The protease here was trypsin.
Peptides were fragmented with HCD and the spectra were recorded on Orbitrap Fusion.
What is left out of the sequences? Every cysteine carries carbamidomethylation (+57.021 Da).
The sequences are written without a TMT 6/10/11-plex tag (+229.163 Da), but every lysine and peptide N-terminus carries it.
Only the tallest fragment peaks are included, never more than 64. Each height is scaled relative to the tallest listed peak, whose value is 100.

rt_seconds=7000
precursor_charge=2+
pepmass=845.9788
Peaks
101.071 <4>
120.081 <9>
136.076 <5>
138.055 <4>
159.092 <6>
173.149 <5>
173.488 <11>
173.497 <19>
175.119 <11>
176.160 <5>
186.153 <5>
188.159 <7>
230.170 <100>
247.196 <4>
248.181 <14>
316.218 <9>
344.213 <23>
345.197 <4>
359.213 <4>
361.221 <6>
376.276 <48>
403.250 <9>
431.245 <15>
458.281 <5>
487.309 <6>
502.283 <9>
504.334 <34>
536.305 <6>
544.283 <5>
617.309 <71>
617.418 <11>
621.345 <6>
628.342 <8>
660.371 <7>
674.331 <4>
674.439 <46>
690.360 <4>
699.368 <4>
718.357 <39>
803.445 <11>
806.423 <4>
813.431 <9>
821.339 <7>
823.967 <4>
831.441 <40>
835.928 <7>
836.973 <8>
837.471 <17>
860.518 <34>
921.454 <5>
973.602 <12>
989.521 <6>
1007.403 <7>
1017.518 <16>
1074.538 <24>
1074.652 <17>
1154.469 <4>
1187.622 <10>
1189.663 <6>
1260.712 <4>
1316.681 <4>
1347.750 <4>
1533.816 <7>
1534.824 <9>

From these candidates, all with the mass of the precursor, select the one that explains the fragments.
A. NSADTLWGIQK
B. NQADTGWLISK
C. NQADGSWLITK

A, which is NSADTLWGIQK. Match counts for b and y ions: 19 for A, 3 for B and 3 for C.

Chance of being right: 0.99
Fragment ions: 101.071 immonium Q, 159.092 immonium W, 230.170 tag ion, 316.218 a1, 344.213 b1, 376.276 y1, 403.250 a2, 431.245 b2, 487.309 y6^2, 502.283 b3, 504.334 y2, 617.309 b4, 617.418 y3, 674.439 y4, 690.360 a5, 718.357 b5, 803.445 a6, 813.431 b6-H2O, 831.441 b6, 836.973 precursor-H2O^2, 837.471 precursor-NH3^2, 860.518 y5, 973.602 y6, 989.521 a7, 1017.518 b7, 1074.538 b8, 1074.652 y7, 1187.622 b9, 1260.712 y9, 1347.750 y10